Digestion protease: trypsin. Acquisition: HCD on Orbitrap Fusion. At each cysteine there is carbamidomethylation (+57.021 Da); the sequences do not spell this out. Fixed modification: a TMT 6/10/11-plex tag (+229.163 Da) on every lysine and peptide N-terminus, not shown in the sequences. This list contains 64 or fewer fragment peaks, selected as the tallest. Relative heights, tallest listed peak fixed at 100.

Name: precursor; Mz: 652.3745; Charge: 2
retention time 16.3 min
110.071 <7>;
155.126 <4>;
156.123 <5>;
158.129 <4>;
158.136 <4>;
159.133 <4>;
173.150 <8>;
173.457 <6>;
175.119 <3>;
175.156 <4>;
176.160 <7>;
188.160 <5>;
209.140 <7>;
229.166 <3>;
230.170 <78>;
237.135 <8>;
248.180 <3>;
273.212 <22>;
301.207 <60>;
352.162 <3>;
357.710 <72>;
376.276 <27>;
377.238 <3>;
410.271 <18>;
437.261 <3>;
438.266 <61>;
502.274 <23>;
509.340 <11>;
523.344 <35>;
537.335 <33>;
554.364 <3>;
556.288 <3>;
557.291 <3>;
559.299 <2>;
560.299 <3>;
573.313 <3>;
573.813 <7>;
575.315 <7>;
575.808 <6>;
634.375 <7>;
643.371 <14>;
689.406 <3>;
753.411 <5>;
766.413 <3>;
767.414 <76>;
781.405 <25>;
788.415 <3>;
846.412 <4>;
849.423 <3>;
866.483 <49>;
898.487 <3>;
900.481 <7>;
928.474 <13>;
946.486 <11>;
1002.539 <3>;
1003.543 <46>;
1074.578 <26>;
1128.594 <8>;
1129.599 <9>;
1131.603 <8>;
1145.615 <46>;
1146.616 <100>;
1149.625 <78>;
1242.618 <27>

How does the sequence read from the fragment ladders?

The precursor at m/z 652.3745, charge 2+, has a neutral mass of 1302.734 Da.

Reading from the C-terminal end, the y series starts at water plus a proton (19.018):
y1 376.276: +357.258 = K(+229.16)
y2 523.344: +147.068 = F
y4 767.414: +244.070 = a gap, perhaps D + E, or M(+15.99) + P
y5 866.483: +99.069 = V
y6 1003.543: +137.060 = H
From the last y ion to the whole peptide (MH+): 300.20 = A with the terminal +229.16

b series (read from the N-terminus; start 1.007, a proton):
b1 301.207: +300.200 = A with the terminal +229.16
b2 438.266: +137.059 = H
b3 537.335: +99.069 = V
b5 781.405: +244.070 = a gap, perhaps D + E, or M(+15.99) + P
b6 928.474: +147.069 = F
From the final b ion to the full peptide (MH+, water subtracted): 357.26 = K(+229.16)

Putting the steps together: AHV<244.070>FK. This is not a full sequence.

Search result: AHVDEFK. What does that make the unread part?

- DE: calculated 244.070, observed 244.070
Whole peptide: calculated 1302.734 Da, measured 1302.734.

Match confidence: 0.95
Annotation: 110.071 -> imm(H), 209.140 -> internal-HV-CO, 230.170 -> intact tag, 237.135 -> internal-HV, 273.212 -> a1, 301.207 -> b1, 352.162 -> internal-HVD, 376.276 -> y1, 410.271 -> a2, 438.266 -> b2, 502.274 -> y6++, 509.340 -> a3, 523.344 -> y2, 537.335 -> b3, 634.375 -> y3-H2O, 643.371 -> precursor-H2O++, 753.411 -> a5, 767.414 -> y4, 781.405 -> b5, 866.483 -> y5, 900.481 -> a6, 928.474 -> b6, 1003.543 -> y6